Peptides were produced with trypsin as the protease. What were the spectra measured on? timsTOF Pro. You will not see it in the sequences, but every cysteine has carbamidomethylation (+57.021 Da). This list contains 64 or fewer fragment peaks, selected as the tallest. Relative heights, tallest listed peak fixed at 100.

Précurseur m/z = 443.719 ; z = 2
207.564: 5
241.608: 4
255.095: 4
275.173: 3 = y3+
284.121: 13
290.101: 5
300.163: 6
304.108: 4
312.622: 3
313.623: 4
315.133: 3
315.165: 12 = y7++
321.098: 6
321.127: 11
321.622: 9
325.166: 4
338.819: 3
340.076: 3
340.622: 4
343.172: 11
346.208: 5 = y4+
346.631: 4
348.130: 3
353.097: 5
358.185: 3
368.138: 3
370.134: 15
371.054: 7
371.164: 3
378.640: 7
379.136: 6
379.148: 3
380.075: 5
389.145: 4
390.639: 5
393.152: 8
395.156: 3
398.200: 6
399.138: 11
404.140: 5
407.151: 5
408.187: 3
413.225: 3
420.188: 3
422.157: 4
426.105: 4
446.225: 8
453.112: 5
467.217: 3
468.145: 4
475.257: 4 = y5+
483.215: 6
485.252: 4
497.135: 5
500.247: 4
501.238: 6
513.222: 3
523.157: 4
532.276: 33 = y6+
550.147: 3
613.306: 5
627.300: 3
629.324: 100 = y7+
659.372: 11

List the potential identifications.
#1 GAEPGEAAGK: high, 99%